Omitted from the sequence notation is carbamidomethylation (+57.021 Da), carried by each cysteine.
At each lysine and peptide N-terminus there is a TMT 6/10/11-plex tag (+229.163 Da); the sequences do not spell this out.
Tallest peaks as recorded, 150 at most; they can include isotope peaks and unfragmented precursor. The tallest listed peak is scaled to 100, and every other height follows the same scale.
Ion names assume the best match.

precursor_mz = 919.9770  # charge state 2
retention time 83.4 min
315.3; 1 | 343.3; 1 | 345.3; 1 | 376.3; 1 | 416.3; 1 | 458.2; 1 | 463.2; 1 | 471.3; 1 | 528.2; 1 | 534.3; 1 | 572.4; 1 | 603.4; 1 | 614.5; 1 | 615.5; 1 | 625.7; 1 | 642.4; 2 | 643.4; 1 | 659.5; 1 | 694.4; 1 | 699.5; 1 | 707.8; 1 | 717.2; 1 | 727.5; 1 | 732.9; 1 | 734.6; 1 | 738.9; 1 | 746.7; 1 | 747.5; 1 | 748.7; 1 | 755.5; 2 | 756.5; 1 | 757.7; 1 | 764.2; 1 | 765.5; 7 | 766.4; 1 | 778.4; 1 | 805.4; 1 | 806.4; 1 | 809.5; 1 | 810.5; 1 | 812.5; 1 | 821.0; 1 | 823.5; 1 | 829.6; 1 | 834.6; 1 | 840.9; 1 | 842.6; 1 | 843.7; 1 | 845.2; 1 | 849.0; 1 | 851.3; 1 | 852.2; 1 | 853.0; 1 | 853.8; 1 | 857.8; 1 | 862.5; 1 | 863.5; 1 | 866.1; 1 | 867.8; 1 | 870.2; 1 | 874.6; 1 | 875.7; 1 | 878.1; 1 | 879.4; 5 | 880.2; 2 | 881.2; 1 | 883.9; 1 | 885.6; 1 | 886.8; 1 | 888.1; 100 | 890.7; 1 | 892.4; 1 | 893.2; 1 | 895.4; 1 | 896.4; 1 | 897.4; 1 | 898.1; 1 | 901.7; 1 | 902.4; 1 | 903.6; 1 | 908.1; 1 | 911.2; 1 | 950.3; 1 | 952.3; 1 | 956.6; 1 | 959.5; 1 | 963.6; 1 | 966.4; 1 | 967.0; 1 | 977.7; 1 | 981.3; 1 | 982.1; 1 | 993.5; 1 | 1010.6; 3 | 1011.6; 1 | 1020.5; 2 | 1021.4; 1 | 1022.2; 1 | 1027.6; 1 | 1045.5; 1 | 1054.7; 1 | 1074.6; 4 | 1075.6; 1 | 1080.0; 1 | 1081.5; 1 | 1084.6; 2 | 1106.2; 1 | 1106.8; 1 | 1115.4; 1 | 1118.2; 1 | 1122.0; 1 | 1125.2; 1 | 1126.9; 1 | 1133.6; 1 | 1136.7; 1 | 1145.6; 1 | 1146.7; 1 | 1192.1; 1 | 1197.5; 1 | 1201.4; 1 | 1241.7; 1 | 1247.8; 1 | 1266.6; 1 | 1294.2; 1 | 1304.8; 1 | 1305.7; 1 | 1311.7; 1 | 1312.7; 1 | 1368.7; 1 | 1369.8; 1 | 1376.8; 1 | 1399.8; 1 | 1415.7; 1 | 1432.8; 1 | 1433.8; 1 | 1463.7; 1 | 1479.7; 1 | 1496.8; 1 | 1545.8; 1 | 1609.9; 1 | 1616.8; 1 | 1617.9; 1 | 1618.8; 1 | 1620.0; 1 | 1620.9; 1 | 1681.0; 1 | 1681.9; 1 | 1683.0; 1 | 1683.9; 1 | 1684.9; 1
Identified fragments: y5 765.5, b5 755.5, b8 1074.6, y7-NH3 1010.6, b5+i 756.5, y5+i 766.4, y7-NH3+i 1011.6, b8+i 1075.6
Suggested sequence: LQGNIGM[Oxidation]DACASK
Reliability: 0.90
Chemical formula: C70[13C]8H133N19[15N]2O25S2; Calculated mass: 1837.9432 Da; Mass error: -2.0 ppm; Intensity explained: 9%; Cleavages seen: 2 of 12; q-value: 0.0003; Source protein: AHNAK nucleoprotein (Ahnak, E9Q616); Order taken from the database: L1-I5, G6-D8, A9-K13

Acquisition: The sample originates from Mus musculus. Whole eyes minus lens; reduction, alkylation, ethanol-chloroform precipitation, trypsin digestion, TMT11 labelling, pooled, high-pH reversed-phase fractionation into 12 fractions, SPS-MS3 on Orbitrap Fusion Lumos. Proteins were cut into peptides with trypsin. Instrument: Orbitrap Fusion Lumos (fragmentation by CID). Fragment masses are of low resolution, good to about 0.5 m/z.